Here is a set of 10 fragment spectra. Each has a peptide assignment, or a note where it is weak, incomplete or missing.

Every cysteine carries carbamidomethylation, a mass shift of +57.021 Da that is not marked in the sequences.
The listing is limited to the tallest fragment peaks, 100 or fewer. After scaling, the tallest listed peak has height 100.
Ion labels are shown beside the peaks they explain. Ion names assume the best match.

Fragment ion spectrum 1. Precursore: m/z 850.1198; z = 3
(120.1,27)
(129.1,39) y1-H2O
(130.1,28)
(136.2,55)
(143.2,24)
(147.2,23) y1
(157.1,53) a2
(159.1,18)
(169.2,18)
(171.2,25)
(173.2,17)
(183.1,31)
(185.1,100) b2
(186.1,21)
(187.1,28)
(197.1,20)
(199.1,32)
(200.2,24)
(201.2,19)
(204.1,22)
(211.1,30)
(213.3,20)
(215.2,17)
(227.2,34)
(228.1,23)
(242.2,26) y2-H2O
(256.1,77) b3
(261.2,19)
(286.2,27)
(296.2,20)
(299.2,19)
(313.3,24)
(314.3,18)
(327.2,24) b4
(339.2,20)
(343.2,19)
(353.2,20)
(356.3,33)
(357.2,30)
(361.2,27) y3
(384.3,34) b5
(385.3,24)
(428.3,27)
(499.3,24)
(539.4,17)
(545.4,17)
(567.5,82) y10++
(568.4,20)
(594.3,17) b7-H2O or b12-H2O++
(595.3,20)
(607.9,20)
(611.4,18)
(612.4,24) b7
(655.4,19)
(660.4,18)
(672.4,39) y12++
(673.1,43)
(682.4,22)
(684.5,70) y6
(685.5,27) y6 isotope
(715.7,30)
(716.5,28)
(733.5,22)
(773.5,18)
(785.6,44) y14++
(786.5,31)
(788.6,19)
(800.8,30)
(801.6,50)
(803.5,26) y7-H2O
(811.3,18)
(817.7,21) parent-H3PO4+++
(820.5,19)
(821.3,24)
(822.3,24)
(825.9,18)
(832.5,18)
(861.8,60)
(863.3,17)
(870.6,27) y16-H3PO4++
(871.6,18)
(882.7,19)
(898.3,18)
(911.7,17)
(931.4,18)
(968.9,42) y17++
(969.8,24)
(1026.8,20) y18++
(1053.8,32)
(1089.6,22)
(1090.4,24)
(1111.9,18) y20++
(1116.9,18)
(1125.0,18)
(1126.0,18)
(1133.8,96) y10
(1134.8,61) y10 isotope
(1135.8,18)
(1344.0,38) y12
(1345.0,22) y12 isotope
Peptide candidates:
  IAAAGLDVTS[Phospho]PEPLPTNHPLLTLK (0.80)
  IAAAGLDVT[Phospho]SPEPLPTNHPLLTLK (0.20)
Localization is not certain.

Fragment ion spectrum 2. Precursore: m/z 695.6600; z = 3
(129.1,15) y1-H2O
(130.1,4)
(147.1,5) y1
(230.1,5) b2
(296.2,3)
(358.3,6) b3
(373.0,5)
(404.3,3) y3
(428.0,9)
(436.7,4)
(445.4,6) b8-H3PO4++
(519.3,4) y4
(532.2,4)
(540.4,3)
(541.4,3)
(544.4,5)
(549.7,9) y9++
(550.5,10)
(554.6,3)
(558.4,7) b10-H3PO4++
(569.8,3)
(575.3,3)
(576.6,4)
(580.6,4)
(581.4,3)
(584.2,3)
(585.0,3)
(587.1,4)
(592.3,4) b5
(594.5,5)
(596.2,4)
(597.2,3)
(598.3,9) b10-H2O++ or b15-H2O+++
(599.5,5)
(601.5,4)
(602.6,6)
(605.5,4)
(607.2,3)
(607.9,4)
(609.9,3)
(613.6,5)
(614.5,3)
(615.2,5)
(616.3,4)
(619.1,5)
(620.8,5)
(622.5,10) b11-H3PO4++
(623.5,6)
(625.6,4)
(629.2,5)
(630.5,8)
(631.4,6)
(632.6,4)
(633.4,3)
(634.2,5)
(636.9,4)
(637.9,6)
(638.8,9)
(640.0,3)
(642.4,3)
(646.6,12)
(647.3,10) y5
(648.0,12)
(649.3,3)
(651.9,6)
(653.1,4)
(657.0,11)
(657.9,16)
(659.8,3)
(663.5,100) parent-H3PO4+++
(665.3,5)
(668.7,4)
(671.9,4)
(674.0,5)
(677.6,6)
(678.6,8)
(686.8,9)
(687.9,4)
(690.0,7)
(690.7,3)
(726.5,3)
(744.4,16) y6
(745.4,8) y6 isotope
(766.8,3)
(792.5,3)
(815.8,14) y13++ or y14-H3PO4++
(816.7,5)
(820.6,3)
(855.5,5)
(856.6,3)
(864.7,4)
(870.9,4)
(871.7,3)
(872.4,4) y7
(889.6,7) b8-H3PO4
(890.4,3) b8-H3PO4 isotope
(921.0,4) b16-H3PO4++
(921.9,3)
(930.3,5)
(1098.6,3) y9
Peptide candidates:
  KTQPHEVS[Phospho]PEQPKDQEK (0.99)
Chemical formula: C85H138N25O34P

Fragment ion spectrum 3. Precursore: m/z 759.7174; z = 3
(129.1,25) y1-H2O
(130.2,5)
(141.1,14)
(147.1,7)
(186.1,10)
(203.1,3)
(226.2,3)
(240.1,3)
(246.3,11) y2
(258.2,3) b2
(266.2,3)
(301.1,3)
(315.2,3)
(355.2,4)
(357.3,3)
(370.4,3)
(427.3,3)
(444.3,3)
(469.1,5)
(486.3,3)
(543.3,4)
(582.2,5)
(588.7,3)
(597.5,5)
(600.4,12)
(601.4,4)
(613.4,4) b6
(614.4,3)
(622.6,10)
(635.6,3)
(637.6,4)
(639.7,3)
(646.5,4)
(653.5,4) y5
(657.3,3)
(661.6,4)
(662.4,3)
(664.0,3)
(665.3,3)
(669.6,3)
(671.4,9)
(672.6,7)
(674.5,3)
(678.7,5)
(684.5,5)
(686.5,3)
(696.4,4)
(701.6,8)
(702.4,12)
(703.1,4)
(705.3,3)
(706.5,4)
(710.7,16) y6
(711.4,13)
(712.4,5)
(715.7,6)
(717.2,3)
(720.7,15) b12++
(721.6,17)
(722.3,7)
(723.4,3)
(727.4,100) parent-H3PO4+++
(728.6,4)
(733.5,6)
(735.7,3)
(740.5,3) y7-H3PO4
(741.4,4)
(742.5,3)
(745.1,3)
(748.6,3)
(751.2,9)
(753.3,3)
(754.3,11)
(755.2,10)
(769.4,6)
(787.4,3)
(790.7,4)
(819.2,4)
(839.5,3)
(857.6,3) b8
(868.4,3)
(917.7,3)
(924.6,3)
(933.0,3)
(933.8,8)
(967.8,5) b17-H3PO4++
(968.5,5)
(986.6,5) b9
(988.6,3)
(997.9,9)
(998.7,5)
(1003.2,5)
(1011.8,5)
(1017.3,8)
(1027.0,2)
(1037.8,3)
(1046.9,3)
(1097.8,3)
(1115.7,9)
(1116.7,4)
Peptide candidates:
  EKNAGILMELY[Phospho]PKGT[Phospho]IIVK (0.99)
Chemical formula: C97H167N23O33P2S

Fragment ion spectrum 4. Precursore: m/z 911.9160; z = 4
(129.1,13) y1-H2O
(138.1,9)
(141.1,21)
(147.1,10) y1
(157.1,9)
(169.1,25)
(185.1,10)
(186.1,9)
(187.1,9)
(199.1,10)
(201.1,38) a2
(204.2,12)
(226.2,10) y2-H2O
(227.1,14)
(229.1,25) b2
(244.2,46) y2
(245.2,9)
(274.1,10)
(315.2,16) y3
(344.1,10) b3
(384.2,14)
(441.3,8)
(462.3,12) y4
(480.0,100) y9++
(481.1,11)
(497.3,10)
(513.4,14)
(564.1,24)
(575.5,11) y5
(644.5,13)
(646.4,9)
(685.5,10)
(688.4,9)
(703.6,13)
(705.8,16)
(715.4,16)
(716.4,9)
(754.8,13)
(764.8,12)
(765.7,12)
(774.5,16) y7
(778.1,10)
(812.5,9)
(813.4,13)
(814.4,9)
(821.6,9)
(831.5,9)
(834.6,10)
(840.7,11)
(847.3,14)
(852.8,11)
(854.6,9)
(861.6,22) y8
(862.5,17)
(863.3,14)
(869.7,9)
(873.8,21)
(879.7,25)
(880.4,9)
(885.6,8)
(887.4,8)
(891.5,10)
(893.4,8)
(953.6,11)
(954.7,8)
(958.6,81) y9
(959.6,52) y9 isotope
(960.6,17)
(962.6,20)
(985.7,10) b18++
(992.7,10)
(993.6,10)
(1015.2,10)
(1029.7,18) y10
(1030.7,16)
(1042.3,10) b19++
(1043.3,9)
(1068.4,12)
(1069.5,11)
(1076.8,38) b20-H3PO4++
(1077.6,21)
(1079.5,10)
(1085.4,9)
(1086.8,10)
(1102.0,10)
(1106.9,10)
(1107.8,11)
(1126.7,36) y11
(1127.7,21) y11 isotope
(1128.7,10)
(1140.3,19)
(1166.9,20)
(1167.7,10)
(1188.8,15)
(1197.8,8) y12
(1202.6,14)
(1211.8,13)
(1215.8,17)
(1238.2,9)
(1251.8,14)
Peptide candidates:
  VEDATEREEEGDEGGQTHLS[Phospho]PTAPAPSAQLFAPK (0.60)
  VEDATEREEEGDEGGQTHLSPT[Phospho]APAPSAQLFAPK (0.20)
  VEDAT[Phospho]EREEEGDEGGQTHLSPTAPAPSAQLFAPK (0.15)
  VEDATEREEEGDEGGQT[Phospho]HLSPTAPAPSAQLFAPK (0.05)
Localization is not certain.

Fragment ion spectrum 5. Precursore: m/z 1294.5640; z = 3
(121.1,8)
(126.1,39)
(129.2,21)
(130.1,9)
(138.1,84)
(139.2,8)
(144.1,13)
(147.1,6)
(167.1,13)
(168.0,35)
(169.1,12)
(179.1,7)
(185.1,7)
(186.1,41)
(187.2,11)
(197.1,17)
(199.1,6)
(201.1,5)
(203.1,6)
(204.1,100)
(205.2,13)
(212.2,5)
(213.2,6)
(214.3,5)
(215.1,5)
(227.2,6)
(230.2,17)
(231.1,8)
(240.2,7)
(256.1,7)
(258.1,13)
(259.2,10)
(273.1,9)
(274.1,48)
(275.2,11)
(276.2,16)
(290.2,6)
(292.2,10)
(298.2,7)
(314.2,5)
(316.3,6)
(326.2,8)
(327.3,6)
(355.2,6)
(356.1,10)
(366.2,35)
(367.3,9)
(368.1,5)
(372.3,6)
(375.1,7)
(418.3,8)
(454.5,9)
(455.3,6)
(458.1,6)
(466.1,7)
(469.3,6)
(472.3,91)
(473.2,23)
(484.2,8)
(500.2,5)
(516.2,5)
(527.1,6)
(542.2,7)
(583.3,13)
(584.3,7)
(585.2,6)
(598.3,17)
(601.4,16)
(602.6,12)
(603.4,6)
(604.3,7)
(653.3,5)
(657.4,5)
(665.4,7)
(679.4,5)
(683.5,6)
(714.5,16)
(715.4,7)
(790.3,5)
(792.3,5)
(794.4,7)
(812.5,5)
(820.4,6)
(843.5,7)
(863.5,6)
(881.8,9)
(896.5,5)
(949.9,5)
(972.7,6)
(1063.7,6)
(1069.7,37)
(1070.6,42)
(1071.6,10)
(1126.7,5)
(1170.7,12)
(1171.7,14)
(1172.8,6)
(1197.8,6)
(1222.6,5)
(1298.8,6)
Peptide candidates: unidentified

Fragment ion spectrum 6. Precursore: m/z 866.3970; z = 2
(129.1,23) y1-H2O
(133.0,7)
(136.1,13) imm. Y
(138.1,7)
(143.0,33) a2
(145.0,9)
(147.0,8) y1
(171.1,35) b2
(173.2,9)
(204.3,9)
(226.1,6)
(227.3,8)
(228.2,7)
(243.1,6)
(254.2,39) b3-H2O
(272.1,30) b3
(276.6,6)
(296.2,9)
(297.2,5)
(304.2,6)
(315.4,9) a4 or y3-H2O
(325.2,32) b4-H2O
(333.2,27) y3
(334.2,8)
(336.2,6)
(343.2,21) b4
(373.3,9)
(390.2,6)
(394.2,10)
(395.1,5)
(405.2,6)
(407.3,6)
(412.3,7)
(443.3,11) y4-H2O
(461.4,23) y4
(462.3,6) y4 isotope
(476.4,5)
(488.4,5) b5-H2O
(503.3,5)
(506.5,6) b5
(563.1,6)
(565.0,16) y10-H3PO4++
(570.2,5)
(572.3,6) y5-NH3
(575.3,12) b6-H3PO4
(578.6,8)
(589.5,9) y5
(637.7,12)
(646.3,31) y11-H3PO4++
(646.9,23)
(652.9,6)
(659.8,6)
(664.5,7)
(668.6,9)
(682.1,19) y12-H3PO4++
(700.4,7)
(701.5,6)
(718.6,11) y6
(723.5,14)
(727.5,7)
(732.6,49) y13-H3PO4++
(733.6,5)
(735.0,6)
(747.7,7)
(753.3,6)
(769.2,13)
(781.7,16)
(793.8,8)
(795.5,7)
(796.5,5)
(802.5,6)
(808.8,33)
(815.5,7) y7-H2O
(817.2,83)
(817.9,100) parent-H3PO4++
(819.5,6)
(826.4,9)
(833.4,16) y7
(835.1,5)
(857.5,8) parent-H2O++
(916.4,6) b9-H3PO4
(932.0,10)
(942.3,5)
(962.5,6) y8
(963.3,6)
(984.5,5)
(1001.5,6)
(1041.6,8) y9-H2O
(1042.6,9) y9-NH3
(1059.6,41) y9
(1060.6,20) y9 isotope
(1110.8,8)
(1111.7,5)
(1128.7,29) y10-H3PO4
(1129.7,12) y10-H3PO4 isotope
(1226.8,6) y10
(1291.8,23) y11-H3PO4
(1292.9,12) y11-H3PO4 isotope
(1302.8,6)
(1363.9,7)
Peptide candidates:
  AVTAYS[Phospho]PEDEKKGEK (0.99)
Chemical formula: C71H115N18O30P

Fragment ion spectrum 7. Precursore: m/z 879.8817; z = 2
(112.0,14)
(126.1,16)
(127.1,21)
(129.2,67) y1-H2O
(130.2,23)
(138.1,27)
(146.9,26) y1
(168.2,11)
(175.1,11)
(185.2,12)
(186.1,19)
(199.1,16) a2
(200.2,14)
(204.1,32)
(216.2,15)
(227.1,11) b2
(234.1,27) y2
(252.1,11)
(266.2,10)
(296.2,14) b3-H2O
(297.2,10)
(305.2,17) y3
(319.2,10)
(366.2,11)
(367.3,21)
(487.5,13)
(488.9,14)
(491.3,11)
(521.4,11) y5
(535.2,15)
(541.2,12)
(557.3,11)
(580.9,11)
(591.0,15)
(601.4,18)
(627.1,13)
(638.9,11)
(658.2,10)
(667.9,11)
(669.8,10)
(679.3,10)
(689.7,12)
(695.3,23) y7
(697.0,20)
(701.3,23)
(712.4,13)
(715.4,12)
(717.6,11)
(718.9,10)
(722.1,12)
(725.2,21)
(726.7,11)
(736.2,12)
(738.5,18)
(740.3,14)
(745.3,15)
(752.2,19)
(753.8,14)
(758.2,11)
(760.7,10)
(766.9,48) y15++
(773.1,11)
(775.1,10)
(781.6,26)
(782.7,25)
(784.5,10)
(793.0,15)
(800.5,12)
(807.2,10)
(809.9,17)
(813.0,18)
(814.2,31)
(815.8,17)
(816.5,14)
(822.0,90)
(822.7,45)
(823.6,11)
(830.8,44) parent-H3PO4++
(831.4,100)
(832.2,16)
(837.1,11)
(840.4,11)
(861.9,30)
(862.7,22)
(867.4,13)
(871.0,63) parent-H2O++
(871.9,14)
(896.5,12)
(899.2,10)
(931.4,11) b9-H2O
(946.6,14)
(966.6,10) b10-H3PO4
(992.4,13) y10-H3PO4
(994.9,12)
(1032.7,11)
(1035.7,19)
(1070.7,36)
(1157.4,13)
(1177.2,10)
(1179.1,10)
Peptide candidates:
  EPSAAGRLS[Phospho]DSSSEASK (0.80)
  EPSAAGRLSDSS[Phospho]SEASK (0.05)
Localization is not certain.

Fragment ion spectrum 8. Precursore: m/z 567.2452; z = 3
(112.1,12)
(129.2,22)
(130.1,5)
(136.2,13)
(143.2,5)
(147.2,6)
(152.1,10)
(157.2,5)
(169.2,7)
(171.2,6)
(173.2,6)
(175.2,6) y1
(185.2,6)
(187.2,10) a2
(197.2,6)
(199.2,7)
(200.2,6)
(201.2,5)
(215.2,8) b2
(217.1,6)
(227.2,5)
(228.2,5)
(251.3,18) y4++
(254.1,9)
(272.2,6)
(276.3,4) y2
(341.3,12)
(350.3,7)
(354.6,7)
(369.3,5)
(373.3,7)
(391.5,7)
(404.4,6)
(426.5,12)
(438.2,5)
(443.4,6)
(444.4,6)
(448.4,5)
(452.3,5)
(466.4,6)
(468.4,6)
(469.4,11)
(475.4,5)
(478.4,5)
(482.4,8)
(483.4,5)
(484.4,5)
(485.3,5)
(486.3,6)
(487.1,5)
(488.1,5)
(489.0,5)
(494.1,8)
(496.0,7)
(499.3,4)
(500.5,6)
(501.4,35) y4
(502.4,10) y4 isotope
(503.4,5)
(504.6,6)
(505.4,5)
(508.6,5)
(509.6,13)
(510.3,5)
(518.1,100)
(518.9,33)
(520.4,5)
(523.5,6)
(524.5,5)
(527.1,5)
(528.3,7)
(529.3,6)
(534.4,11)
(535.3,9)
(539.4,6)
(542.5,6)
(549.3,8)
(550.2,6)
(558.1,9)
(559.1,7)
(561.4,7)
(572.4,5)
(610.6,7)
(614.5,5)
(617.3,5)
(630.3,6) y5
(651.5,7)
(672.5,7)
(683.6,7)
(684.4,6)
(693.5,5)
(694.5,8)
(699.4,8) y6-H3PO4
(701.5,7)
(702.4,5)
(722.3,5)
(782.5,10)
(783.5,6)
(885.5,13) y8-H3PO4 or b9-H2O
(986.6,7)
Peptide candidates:
  VDNSSLTGES[Phospho]EPQTR (0.98)
Chemical formula: C64H107N20O32P

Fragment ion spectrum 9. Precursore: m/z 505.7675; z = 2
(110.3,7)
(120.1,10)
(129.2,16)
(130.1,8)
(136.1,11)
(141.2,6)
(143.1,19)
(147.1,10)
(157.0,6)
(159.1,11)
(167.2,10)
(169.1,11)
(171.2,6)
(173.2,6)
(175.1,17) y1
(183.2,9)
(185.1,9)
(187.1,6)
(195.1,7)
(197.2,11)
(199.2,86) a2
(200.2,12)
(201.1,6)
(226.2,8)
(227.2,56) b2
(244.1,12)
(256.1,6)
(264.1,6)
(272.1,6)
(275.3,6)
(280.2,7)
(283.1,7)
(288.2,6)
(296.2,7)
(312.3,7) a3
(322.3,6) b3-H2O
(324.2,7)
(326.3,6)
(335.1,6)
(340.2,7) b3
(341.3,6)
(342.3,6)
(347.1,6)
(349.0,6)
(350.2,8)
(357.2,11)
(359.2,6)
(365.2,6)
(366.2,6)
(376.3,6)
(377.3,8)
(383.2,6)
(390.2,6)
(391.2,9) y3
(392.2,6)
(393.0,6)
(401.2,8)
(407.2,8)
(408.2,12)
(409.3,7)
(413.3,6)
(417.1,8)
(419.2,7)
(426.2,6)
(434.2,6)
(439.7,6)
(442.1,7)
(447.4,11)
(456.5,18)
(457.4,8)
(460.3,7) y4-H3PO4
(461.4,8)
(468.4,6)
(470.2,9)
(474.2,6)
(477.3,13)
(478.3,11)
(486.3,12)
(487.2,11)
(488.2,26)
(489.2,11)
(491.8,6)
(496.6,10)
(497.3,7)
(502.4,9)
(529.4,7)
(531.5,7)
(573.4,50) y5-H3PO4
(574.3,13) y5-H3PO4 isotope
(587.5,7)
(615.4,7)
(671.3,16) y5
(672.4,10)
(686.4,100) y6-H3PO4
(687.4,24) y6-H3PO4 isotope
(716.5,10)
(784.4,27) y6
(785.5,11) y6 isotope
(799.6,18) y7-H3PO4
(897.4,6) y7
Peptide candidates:
  LLLLS[Phospho]DTR (0.85)
  LLLLSDT[Phospho]R (0.15)
Localization is not certain.
Chemical formula: C41H76N11O16P

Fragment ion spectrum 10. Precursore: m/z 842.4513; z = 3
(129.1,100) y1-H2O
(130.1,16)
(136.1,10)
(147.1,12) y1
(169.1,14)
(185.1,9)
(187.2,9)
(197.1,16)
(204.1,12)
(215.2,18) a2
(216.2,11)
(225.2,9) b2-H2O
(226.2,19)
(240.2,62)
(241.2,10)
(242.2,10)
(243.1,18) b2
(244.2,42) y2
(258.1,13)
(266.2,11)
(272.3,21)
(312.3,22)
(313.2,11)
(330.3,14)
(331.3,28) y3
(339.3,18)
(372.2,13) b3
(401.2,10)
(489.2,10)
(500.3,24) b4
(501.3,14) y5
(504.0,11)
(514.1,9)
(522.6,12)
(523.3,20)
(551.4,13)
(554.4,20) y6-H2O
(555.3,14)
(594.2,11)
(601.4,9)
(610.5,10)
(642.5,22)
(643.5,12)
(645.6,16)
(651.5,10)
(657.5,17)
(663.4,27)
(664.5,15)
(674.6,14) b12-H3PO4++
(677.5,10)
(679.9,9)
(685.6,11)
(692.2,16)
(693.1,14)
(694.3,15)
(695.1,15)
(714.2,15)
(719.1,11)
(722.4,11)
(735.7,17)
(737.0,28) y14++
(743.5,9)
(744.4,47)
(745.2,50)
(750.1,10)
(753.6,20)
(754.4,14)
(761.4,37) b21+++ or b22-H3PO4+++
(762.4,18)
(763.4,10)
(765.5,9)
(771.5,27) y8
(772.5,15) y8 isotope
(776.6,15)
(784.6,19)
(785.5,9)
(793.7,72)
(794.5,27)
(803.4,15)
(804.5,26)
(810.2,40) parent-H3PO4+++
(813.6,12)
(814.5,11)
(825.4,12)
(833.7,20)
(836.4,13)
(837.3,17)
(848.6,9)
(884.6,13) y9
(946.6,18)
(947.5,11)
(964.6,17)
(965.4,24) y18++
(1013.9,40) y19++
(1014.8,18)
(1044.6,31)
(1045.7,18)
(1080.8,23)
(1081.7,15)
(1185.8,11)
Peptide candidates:
  ELEKPIQSKPQS[Phospho]PVIQAAAVSPK (0.90)
  ELEKPIQS[Phospho]KPQSPVIQAAAVSPK (0.10)
Localization is not certain.
Chemical formula: C109H186N29O37P

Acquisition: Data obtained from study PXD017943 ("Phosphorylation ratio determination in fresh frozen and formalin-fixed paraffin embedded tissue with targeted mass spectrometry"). Sample: Homo sapiens. The instrument used was Orbitrap Fusion Lumos. Low-resolution MS/MS; allow 0.5 m/z on fragment masses.